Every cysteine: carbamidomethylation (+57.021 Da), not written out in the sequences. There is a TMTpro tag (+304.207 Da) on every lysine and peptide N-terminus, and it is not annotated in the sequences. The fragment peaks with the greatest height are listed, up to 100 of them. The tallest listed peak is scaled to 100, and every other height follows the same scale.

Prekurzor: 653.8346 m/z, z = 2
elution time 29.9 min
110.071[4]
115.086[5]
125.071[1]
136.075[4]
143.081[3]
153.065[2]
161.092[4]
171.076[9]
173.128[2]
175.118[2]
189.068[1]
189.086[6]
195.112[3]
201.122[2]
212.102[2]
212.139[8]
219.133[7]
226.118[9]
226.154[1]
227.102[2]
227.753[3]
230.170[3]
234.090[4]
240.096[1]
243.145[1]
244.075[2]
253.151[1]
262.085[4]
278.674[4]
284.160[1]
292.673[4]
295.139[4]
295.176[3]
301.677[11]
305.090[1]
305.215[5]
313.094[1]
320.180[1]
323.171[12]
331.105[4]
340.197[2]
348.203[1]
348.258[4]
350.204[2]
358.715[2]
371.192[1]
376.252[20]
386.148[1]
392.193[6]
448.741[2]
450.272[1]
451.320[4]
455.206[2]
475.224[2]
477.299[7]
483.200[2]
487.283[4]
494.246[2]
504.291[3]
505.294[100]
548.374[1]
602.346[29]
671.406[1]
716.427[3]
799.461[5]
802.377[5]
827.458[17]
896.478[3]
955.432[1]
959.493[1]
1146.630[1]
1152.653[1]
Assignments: 219.133 -> y2 +SL | 320.180 -> y3 +T | 802.377 -> y7 | 376.252 -> b1 +A | 505.294 -> b2 +E | 602.346 -> b3 +P | 827.458 -> b5 +PQ | 201.122 -> y2-H2O | 487.283 -> b2-H2O | 348.258 -> a1 | 477.299 -> a2 | 799.461 -> a5 | 161.092 -> internal TS-CO | 171.076 -> internal TS-H2O | 189.086 -> internal TS | 195.112 -> internal PP | 226.118 -> internal PQ | 227.102 -> internal EP | 234.090 -> internal CT-CO | 244.075 -> internal CT-H2O | 262.085 -> internal CT | 323.171 -> internal PPQ | 386.148 -> internal PQC | 483.200 -> internal PPQC | 305.215 -> tag ion
Rank 1: AEPPQCTSL
Match probability: 0.99
Alternative assignments: none in contention
Molecular formula: C49[13C]7H92N12[15N]2O19S | Precursor mass error: -1.0 ppm | Share of listed intensity explained: 69% | Bond coverage: 6 of 8 | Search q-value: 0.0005 | From protein: Small ribosomal subunit protein RACK1 (RACK1, P63244) | Species: Homo sapiens | Cleavage: one end was not made by the enzyme | Residues the ladder does not order: P4-Q5, S8-L9

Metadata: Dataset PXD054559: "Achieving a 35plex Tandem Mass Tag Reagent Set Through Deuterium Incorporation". The biological material was derived from Homo sapiens. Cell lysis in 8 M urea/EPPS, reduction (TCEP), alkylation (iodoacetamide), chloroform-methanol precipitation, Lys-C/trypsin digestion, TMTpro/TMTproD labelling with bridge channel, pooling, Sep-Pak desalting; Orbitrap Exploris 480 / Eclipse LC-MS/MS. Recorded for this sample: material: cells. Peptides were generated by digestion with trypsin. Fragmentation was carried out by HCD.